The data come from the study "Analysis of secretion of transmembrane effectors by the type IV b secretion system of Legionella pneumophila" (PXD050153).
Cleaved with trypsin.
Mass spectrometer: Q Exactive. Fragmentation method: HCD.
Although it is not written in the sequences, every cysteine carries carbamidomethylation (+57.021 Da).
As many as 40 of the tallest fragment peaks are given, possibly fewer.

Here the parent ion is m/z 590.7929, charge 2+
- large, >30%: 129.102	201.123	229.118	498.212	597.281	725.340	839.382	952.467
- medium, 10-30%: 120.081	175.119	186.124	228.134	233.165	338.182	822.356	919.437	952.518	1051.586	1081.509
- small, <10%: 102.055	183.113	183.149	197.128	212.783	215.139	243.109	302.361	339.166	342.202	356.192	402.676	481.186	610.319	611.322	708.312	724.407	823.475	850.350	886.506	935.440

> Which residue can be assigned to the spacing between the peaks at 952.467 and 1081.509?
The gap amounts to 129.042; the matching residue is glutamate (E) at residue mass 129.043.

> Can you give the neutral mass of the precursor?
Subtract 1.00728 from the m/z and multiply the result by 2: 1179.571 Da.

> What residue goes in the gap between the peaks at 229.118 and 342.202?
The step is 113.084; leucine or isoleucine (L/I) has residue mass 113.084 and matches it.

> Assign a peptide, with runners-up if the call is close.
1. VELNQVCYR (0.99)

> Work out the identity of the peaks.
- b2, 229.12
- y7, 952.47
- y6, 839.38
- a2, 201.12
- y3, 498.21
- y4, 597.28
- y5, 725.34
- y1, 175.12
- y8, 1081.51
- y2, 338.18
- int LN, 228.13
- y6-NH3, 822.36
- y7-NH3, 935.44
- b3, 342.20
- int NQ, 243.11
- imm(E), 102.06
- int LNQ, 356.19
- y5-NH3, 708.31
- y3-NH3, 481.19

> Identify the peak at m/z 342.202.
The annotation at m/z 342.202 is b3, which stands for the first 3 residues (VEL), charge 1+.